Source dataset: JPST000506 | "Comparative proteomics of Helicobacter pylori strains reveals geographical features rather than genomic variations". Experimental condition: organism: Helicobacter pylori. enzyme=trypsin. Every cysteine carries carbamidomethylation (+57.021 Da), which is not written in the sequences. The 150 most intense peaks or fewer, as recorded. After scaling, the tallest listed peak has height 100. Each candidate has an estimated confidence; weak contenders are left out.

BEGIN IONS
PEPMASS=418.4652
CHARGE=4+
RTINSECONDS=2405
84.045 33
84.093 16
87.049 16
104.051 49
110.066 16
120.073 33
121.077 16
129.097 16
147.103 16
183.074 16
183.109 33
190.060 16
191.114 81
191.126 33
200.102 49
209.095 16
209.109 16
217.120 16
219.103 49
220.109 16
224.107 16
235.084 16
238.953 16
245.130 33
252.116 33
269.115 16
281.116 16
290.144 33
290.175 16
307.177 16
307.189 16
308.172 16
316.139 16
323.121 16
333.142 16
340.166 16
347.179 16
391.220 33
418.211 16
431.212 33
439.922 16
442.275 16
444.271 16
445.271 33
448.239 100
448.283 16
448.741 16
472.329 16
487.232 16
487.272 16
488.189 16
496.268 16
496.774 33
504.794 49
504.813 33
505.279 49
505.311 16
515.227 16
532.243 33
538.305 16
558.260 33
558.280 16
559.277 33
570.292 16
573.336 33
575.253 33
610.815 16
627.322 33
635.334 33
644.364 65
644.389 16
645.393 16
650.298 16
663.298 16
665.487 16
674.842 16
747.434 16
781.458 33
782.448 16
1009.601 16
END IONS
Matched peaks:
ion	m/z
y4	445.271
y5 +Q	573.336
y6 +A	644.364
y7^2+ +H	391.220
y8^2+ +N	448.239
y10^2+ +ML	570.292
y11^2+ +N	627.322
b3 +AFA	290.144
b5 +QN	532.243
b6 +M	663.298
y9-NH3^2+	496.268
b5-NH3	515.227
a2	191.114
QNML internal	487.232
immonium Q-NH3	84.045
immonium M	104.051
y8^2+ iso1	448.741
Putative peptide: AFAQNMLNHAQVQAK
Estimated probability: 99%
Monoisotopic mass: 1669.8359 Da
Precursor error: -2.5 ppm
Species: Helicobacter pylori
Order not fixed by the main ion series: A1-A3, V12-K15